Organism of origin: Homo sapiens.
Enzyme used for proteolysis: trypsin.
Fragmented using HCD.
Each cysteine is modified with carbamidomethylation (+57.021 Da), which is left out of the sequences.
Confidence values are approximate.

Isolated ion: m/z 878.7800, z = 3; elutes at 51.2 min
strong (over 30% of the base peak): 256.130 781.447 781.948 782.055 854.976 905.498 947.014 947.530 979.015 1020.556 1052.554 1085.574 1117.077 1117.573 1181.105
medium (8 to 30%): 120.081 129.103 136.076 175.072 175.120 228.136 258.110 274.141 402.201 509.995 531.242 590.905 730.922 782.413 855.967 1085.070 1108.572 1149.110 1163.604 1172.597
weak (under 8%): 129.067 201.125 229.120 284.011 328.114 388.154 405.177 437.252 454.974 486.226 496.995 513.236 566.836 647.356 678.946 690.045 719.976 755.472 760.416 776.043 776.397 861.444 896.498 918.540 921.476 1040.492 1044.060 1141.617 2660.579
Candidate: SSVQEFM(ox)TFTSQLIVERSSKGTR (0.99)
Elemental formula: C112H184N32O39S; Monoisotopic mass: 2633.3119 Da; Mass error: +2.4 ppm; Source protein: Synaptobrevin homolog YKT6 (YKT6, O15498); Species: Homo sapiens; Observed mass: 2633.318 Da
Labelled peaks: {"y1": 175.120, "y10^2": 566.836, "y13^2": 730.922, "y14^2": 781.447, "y15^2": 854.976, "y16^2": 905.498, "y17^2": 979.015, "y18^2": 1052.554, "y19^2": 1117.077, "y20^2": 1181.105, "b2": 175.072, "b3": 274.141, "b4": 402.201, "b5": 531.242, "y16-H2O^2": 896.498, "y17-CH4SO^2": 947.014, "y18-CH4SO^2": 1020.556, "y19-CH4SO^2": 1085.070, "y19-NH3^2": 1108.572, "y20-CH4SO^2": 1149.110, "y20-NH3^2": 1172.597, "b3-H2O": 256.130, "b5-H2O": 513.236, "int VE-CO": 201.125, "int VQ": 228.136, "int VE": 229.120, "int QE": 258.110, "int QEF": 405.177, "immonium F": 120.081, "y14^2 isotope": 781.948, "y19-CH4SO^2 isotope": 1085.574, "y19^2 isotope": 1117.573}